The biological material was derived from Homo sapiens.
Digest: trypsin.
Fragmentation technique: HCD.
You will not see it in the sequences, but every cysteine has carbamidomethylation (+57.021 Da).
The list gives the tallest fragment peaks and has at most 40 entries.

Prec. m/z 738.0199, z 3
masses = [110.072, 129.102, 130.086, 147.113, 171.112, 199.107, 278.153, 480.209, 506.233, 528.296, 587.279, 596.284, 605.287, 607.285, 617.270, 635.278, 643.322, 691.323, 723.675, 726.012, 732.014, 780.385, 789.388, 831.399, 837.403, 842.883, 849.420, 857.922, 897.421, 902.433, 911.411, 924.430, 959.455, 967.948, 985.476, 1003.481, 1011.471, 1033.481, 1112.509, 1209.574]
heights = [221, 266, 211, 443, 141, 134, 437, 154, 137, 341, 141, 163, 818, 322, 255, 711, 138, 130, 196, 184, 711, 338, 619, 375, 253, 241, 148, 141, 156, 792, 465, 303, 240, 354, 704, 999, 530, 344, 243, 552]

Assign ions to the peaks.
y1 +K: 147.11
y2 +M: 278.15
y4 +HL: 528.30
y5 +D: 643.32
y6 +H: 780.39
y7 +G: 837.40
y8 +S: 924.43
y9 +S: 1011.47
y9 2+: 506.23
y10 +T: 1112.51
y11 +P: 1209.57
y11 2+: 605.29
y13 2+ +AT: 691.32
y15 2+ +PV: 789.39
y16 2+ +H: 857.92
b6: 635.28
b8 +PV: 831.40
b9 +A: 902.43
b10 +T: 1003.48
b17 2+: 842.88
b18 2+ +H: 911.41
b19 2+ +L: 967.95
b20 2+ +M: 1033.48
y1-H2O: 129.10
y1-NH3: 130.09
y11-H2O 2+: 596.28
y16-NH3 2+: 849.42
b5-H2O: 480.21
b6-H2O: 617.27
b10-H2O: 985.48
b19-NH3 2+: 959.46
a6: 607.29
prec-H2O 3+: 732.01
internal VA: 171.11
internal PT: 199.11
immonium H: 110.07

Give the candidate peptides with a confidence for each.
(-17.03)-QPTSTHPVATPTSSGHDHLMK (confidence 99%)

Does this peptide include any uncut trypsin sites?
None.